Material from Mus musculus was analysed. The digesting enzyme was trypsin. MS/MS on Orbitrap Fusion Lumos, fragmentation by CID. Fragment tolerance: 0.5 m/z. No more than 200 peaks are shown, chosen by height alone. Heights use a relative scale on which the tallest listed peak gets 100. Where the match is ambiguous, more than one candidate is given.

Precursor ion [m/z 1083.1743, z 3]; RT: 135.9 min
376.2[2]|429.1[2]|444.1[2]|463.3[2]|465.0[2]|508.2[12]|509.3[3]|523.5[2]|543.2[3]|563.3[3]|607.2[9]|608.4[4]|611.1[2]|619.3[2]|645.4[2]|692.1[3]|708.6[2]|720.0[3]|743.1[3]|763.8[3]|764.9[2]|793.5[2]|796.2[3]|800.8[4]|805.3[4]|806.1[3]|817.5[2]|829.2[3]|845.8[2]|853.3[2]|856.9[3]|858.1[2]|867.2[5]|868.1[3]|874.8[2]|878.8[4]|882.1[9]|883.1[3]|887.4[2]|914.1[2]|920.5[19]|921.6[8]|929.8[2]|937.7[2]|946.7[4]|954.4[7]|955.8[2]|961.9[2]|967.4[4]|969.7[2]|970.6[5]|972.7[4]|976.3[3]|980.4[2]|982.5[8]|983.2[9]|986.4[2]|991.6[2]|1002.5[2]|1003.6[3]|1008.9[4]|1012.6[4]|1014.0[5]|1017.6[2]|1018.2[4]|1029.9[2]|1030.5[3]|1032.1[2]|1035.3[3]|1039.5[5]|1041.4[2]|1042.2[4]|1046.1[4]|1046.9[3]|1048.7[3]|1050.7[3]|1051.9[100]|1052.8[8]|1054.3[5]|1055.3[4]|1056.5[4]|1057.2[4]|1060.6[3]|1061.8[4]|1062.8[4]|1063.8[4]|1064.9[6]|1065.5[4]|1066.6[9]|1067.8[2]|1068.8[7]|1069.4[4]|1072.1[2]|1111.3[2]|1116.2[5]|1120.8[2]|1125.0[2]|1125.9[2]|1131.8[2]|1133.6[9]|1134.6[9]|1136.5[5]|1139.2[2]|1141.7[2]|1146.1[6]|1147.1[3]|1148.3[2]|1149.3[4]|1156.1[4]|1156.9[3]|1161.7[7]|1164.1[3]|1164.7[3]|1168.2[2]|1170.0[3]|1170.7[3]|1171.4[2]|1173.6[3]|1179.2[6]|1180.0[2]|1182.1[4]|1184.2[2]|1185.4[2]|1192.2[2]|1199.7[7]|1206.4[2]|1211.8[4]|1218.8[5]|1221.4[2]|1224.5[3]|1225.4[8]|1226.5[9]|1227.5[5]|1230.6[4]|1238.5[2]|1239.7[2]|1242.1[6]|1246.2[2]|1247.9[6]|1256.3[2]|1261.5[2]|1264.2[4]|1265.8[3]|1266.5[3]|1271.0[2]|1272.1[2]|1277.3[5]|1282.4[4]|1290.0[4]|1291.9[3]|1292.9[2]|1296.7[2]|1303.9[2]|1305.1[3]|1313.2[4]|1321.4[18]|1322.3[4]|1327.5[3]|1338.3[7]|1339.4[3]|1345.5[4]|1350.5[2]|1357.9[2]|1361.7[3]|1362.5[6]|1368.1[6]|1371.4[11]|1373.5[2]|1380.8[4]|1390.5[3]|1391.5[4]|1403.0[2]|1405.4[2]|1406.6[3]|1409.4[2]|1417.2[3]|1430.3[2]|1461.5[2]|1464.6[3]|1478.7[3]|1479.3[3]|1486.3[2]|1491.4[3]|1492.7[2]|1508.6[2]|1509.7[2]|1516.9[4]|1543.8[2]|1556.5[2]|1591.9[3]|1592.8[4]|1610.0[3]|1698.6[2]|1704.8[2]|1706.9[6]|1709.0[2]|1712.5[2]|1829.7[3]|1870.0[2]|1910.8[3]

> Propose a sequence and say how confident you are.
1. [+229.1629]-AVYELDPEDESNNGFINEDFIVWM[+15.9949]R (high, 99%)

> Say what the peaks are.
508.2 [y3], 509.3 [y3+i], 563.3 [b3], 607.2 [y4], 608.4 [y4+i], 805.3 [b5], 882.1 [b14^2], 920.5 [b6], 921.6 [b6+i], 982.5 [y7], 1051.9 [y17^2], 1133.6 [b18^2], 1225.4 [y9], 1261.5 [b9], 1321.4 [b21^2], 1390.5 [b10]

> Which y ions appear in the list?
y3, y4, y7, y9 and y17.